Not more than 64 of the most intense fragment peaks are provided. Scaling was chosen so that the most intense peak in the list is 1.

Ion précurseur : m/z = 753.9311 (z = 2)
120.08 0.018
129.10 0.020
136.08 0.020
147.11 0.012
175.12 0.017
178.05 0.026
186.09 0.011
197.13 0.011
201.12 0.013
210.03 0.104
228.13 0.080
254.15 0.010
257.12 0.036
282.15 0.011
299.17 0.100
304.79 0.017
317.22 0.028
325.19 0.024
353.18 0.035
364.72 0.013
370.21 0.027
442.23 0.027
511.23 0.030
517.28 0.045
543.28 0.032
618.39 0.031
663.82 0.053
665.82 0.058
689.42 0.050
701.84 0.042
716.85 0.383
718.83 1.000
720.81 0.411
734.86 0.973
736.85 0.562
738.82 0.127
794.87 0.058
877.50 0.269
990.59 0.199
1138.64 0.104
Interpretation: LNAAFLTSASTIVAK
Match probability: 99%
Mods: none; Formula: C68H115N17O21; Theoretical neutral mass: 1505.8453 Da; Mass error: +1.5 ppm; Backbone bonds with an ion: 8 of 14; Protein: Uncharacterized protein (CHLRE_18g750047v5, A0A2K3CNK7); Taxon: Chlamydomonas reinhardtii; Precursor neutral mass: 1505.848 Da; Residues the ladder does not order: L1-N2, T7-S8, A9-I12, V13-A14
Explained peaks: y1 = 147.11, y3 = 317.22, y7 = 689.42, y9 = 877.50, y10 = 990.59, b2 = 228.13, b3 = 299.17, b4 = 370.21, b5 = 517.28, y1-18 = 129.10, y2-17 = 201.12, b3-17 = 282.15, b4-17 = 353.18, Imm-F = 120.08

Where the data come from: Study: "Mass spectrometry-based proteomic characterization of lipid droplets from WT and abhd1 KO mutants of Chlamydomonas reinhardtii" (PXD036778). Sample species: Chlamydomonas reinhardtii. The sample: material: isolated lipid droplets; treatment: nitrogen starvation; genotype: wild type. Peptides were generated by digestion with trypsin. MS/MS acquired on Q Exactive HF.